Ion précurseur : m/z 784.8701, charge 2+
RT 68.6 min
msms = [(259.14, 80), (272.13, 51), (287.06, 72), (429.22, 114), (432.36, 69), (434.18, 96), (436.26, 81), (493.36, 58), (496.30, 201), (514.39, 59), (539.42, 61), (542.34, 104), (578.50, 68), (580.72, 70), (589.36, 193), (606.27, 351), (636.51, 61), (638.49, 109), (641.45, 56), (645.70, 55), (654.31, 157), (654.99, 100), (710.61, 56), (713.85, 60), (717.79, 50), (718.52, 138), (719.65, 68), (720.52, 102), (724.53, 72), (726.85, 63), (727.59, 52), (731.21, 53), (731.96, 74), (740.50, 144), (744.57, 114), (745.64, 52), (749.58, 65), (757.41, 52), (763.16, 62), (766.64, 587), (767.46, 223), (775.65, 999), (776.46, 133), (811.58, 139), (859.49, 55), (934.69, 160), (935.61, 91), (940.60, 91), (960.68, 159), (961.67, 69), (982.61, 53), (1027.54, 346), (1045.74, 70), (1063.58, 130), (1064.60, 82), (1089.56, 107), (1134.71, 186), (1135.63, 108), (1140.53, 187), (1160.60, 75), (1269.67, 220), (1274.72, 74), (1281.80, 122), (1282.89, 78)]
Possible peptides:
  (+57.02)-LEEISESYEGVEK (confidence 60%)
  LE(+57.02)EISESYEGVEK (confidence 10%)
The peaks do not settle the modification site.
Peak identities, assuming the first:
| m/z | ion |
|---|---|
| 775.65 | precursor-H2O²⁺ |
| 1027.54 | y9 |
| 1269.67 | y11 |
| 1140.53 | y10 |
| 811.58 | y7 |
| 429.22 | b3 |
| 542.34 | b4 |
| 940.60 | y8 |
| 259.14 | y2-NH3 |
| 724.53 | y6 |
| 432.36 | y4 |
| 272.13 | a2 |

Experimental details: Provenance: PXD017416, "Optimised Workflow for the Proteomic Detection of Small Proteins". Sample origin: Bacillus subtilis subsp. subtilis str. 168. Recorded for this sample: strain: 168 trp+; material: cells; extract: trypsin digest; method: LTQ Orbitrap Elite, CID. The protein sample was treated with trypsin for digestion. For these spectra the fragmentation method was CID. Fragments were measured at unit resolution, so match them within 0.5 m/z.